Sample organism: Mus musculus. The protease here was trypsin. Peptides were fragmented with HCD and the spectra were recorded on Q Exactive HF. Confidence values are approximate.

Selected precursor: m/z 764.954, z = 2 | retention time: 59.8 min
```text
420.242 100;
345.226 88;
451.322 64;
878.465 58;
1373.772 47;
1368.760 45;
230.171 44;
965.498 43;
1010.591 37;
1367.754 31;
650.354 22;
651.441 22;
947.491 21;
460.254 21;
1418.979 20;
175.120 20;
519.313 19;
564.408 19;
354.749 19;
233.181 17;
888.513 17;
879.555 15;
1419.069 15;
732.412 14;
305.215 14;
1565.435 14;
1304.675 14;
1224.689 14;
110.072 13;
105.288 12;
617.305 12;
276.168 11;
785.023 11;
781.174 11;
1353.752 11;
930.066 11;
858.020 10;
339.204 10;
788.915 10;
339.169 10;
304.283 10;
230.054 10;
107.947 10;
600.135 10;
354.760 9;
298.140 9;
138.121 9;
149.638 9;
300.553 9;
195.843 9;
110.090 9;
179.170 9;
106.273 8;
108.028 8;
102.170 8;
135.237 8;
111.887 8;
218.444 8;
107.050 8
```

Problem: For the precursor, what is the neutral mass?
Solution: Evaluating 2 × (m/z − 1.00728) gives 1527.893 Da.

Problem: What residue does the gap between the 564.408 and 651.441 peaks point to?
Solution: The residue matching the gap of 87.033 is serine (S), residue mass 87.032.

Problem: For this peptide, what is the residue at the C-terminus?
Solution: Residue: lysine (K).

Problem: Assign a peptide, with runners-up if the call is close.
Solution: (tmtpro)-DVMDLSLK(tmtpro) (confidence 98%)

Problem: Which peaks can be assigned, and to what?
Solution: intact tag (305.22) | b1+ (420.24) | y1+ (451.32) | b2+ (519.31) | y2+ (564.41) | b3+ (650.35) | y3+ (651.44) | b5+ (878.47) | y5+ (879.56) | b6-H2O+ (947.49) | b6+ (965.50) | y6+ (1010.59)

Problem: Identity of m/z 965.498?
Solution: The peak at m/z 965.498 is b6+: the first 6 residues (DVMDLS), charge 1+.